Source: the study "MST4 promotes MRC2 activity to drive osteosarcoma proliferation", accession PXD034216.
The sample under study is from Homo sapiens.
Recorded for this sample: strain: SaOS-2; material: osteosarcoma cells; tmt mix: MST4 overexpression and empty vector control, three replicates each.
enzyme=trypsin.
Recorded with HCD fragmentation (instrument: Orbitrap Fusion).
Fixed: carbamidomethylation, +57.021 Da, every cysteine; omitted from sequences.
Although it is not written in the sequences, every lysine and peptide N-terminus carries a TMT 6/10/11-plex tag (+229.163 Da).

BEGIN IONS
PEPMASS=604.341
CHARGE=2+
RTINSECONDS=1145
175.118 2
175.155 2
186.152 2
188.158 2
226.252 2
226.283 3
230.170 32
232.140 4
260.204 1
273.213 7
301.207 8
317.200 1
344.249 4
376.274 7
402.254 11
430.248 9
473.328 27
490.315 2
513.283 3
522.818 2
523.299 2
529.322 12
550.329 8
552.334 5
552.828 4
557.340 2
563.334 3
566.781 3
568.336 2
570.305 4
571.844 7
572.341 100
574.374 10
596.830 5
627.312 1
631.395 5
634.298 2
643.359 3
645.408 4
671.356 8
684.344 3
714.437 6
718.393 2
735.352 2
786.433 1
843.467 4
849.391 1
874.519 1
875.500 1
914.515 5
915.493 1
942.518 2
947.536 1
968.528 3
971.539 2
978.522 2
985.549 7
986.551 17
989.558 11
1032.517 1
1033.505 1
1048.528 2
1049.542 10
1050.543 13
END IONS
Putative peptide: AEM[Oxidation]GTPK [confident]
Theoretical neutral mass: 1206.6684 Da
Bonds covered: 6 of 6
From protein: Exosome complex component RRP42 (EXOSC7, Q15024)
Organism: Homo sapiens
Residues whose order the peaks leave open: none
Annotated peaks: p-CH4SO²⁺ 572.341; intact tag 230.170; y2 473.328; a2 402.254; y3 574.374; b2 430.248; b5-CH4SO 671.356; b1 301.207; a1 273.213; y1 376.274; y4 631.395; b4-CH4SO 570.305; b3-CH4SO 513.283; b5 735.352; b4 634.298